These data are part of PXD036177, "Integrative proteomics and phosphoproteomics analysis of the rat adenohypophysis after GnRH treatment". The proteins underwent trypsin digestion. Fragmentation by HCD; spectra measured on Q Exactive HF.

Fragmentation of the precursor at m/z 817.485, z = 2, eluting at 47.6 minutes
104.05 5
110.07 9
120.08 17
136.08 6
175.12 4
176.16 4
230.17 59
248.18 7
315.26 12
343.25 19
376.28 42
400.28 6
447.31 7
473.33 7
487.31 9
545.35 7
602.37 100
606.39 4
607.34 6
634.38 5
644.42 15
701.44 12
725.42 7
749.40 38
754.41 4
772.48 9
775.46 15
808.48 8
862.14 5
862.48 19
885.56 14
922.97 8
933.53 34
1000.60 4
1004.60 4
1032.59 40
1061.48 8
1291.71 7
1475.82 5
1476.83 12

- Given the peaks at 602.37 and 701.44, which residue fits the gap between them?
  A difference of 99.07 is observed; it matches valine (V), residue mass 99.07.

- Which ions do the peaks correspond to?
  y(1) +K[TMT6plex]	376.28
y(3) +PE	602.37
y(4) +V	701.44
y(5) +A	772.48
y(6) +L	885.56
y(7) +D	1000.60
y(10) +GSF	1291.71
b(1) +[TMT6plex]-I	343.25
b(2) +G	400.28
b(3) +S	487.31
b(4) +F	634.38
b(5) +D	749.40
b(6) +L	862.48
b(7) +A	933.53
b(8) +V	1032.59
a(1)	315.26
a(8)	1004.60
p-H2O^2	808.48
immonium F	120.08
tag ion	230.17

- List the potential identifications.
  [TMT6plex]-IGSFDLAVPEK[TMT6plex] 99%

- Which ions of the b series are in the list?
  b1, b2, b3, b4, b5, b6, b7 and b8.

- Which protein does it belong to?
  Alpha-1,3/1,6-mannosyltransferase ALG2 (Alg2, A6KJG8), residues 205 to 215.